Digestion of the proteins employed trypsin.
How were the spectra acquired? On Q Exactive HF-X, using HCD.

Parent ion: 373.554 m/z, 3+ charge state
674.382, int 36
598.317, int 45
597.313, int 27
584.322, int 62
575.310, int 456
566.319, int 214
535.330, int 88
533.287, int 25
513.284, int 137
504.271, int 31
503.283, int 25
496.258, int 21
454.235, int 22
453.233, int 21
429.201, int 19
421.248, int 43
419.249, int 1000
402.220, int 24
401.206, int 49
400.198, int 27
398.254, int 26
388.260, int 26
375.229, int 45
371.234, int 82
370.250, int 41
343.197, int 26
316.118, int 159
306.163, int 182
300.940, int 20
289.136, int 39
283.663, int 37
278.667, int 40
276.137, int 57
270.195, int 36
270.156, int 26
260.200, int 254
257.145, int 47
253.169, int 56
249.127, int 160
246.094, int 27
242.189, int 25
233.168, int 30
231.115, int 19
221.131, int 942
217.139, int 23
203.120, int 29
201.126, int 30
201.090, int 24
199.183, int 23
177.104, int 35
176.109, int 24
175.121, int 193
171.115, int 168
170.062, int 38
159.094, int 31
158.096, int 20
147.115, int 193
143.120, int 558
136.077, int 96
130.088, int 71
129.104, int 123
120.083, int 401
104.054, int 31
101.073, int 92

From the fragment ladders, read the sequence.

Since the precursor at m/z 373.554 has charge 3+, its neutral mass is 1117.640 Da.

y ladder as read from the C-terminus, with water plus a proton (19.018) as the base:
y1 147.115: +128.097 = K
y2 260.200: +113.085 = L/I
y3 388.260: +128.060 = Q
y4 535.330: +147.070 = F
Beyond the last y ion, up to the whole peptide (MH+): 583.32 = an unassigned stretch

Start at 1.007 (a proton) and follow the b series from the N-terminus:
b2 270.195: +269.188 = a gap that fits L/I + R (order open)
b3 398.254: +128.059 = Q
b4 513.284: +115.030 = D
b5 584.322: +71.038 = A

From these steps alone: [269.188]QDAFQLK. Read L as L or I.

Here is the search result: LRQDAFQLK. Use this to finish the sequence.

The gap of 269.188 is LR, calculated 269.185.
The peptide's calculated mass is 1117.624 Da.

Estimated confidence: almost certain
Annotated peaks:
y1+	147.115
y2+	260.200
y3+	388.260
y4+	535.330
y8++	503.283
b2+	270.195
b3+	398.254
b4+	513.284
b4++	257.145
b5+	584.322
y1-H2O+	129.104
y1-NH3+	130.088
y2-H2O+	242.189
y3-H2O+	370.250
y3-NH3+	371.234
b2-NH3+	253.169
b4-NH3+	496.258
RQD internal	400.198
imm(Q)	101.073
imm(F)	120.083